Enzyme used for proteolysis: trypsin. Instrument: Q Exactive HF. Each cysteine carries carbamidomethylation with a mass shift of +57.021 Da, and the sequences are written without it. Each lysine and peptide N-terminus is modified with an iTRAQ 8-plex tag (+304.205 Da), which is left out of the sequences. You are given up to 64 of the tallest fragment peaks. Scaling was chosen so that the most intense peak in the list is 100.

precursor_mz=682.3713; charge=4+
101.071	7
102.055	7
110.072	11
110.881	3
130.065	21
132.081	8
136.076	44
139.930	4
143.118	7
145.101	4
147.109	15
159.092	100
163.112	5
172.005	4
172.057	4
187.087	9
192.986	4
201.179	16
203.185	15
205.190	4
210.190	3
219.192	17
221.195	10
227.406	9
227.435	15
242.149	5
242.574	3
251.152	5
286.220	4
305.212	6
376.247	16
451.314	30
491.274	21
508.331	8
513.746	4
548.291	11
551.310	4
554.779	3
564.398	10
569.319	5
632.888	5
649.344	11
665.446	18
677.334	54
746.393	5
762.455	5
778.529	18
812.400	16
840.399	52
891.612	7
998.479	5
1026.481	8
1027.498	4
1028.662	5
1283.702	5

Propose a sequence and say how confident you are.
ADGEYWLGLQNM(+15.99)HLLTLK
Estimated probability: 99%

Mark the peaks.
Imm-Q	101.071
Imm-E	102.055
Imm-H	110.072
Imm-Y	136.076
Imm-W	159.092
LQ internal	242.149
cleaved tag	305.212
b1	376.247
y1	451.314
b2	491.274
b3	548.291
y2	564.398
a4	649.344
y3	665.446
b4	677.334
y4	778.529
a5	812.400
b5	840.399
y5	891.612
a6	998.479
b6	1026.481
y6	1028.662

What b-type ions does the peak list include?
b1, b2, b3, b4, b5 and b6.

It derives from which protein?
Microfibril-associated glycoprotein 4 (A0A8C2XRV6), residues 186 to 203; the same sequence is also encoded elsewhere (other genes: 2).

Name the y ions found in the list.
y1, y2, y3, y4, y5 and y6.